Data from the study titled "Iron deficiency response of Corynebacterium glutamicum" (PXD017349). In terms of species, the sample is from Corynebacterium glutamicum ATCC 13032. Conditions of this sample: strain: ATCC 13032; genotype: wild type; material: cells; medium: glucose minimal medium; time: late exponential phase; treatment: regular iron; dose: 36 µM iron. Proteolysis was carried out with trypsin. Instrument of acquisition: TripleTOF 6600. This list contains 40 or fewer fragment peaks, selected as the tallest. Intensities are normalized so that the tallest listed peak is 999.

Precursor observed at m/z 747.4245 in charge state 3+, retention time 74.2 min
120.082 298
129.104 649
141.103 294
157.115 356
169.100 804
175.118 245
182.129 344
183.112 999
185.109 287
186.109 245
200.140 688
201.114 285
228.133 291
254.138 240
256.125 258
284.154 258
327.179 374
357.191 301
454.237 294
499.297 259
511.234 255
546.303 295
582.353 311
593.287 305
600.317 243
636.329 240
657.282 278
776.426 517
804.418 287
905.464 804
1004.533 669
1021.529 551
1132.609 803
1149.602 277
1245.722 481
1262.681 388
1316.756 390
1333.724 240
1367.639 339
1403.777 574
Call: QVPALTNLSALKVEGASITATR (probable, 90%)
Modifications: none
Precursor error: -0.9 ppm
Bond coverage: 8 of 21
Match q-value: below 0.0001
Taxon: Corynebacterium glutamicum
Measured neutral mass: 2239.252 Da
Order taken from the database: Q1-V2, P3-L8, L11-K12, G15-T21
Explained peaks:
120.082 298 n/a
129.104 649 n/a
141.103 294 n/a
157.115 356 n/a
169.100 804 n/a
175.118 245 y1
182.129 344 n/a
183.112 999 n/a
185.109 287 n/a
186.109 245 n/a
200.140 688 a2
201.114 285 n/a
228.133 291 b2
254.138 240 n/a
256.125 258 n/a
284.154 258 n/a
327.179 374 n/a
357.191 301 n/a
454.237 294 n/a
499.297 259 n/a
511.234 255 n/a
546.303 295 n/a
582.353 311 n/a
593.287 305 n/a
600.317 243 n/a
636.329 240 n/a
657.282 278 n/a
776.426 517 y8
804.418 287 n/a
905.464 804 y9
1004.533 669 y10
1021.529 551 n/a
1132.609 803 n/a
1149.602 277 n/a
1245.722 481 y12
1262.681 388 n/a
1316.756 390 y13
1333.724 240 n/a
1367.639 339 n/a
1403.777 574 y14
Apparently also in the isolation window: IM(ox)MHQPSAGVGGTAADIAIQAEQFAATKR/4 at m/z 747.38, with b5 657.282, y10 1149.602, y11 1262.681, y12 1333.724